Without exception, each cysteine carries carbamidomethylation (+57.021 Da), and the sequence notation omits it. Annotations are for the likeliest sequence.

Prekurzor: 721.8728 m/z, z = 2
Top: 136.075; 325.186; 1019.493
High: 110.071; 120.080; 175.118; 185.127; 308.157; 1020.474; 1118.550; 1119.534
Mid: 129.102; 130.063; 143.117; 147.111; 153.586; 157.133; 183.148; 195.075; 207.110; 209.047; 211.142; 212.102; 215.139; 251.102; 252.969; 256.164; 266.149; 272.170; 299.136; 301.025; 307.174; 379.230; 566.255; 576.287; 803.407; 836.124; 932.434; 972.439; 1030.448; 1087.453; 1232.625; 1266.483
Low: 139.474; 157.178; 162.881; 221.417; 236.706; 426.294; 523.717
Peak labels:
175.118 y1 +R
576.287 y5
803.407 y7 +NL
1019.493 y9 +SE
1118.550 y10 +V
212.102 b2 +NP
325.186 b3 +I
195.075 b2-NH3
307.174 b3-H2O
308.157 b3-NH3
Best match: NPIVSENLCGLAR (0.99)
PTMs: only the fixed ones | Elemental formula: C60H103N19O20S | Monoisotopic mass: 1441.7347 Da | Mass error: -2.6 ppm | Protein's organism: Nitrospira moscoviensis | Precursor neutral mass: 1441.731 Da | Order taken from the database: N1-P2, S5-E6, N7-L8, C9-A12

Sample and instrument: The sample analysed here came from Nitrospira moscoviensis. Conditions of this sample: run type: fraction series; strain: M-1; genome: NZ_CP011801.1; material: cells; medium: NOB mineral salts medium with nitrite; setting: membrane bioreactor, steady state; extract: soluble protein fraction, high pH reversed-phase fractionated; fraction: high pH fraction 4. The peptides come from proteins digested with trypsin. Recorded on Q Exactive.